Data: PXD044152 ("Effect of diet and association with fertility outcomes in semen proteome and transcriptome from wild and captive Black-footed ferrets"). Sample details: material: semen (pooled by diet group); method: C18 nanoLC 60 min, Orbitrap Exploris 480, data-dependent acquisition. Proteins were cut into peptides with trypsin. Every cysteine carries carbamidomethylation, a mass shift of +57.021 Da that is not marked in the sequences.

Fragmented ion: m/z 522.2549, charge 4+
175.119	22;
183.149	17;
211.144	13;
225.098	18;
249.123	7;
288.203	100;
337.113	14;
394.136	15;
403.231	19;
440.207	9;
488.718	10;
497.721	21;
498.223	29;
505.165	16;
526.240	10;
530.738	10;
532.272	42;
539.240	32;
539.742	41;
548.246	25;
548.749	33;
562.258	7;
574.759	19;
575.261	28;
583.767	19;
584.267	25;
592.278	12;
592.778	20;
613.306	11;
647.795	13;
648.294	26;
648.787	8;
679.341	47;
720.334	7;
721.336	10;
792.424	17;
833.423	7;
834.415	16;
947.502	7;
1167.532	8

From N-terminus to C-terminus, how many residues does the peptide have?
17 residues.

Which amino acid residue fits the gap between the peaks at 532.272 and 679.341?
A difference of 147.069 is observed; it matches phenylalanine (F), residue mass 147.068.

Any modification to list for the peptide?
No, there is none to report.

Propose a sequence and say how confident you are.
HSLFQHEDTAQLFEDIR, confident

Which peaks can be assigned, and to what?
ion	m/z
y1	175.119
b2	225.098
y2	288.203
y3	403.231
b7^2	440.207
b8-H2O^2	488.718
b8^2	497.721
y4	532.272
b9-H2O^2	539.240
b9-H2O^2 13C	539.742
b9^2	548.246
b9^2 13C	548.749
b10-H2O^2	574.759
b10^2	583.767
b10^2 13C	584.267
b5	613.306
b11^2	647.795
y5	679.341
y6	792.424

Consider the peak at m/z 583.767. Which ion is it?
m/z 583.767 is b10^2: the first 10 residues (HSLFQHEDTA), charge 2+.

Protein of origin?
Peptidase S1 domain-containing protein (M3XR76, Mustela putorius), residues 115 to 131; it is shared, with other genes numbering 1.

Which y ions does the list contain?
y1, y2, y3, y4, y5 and y6.

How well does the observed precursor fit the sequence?
Error in ppm: -0.5 (calculated m/z 522.2552).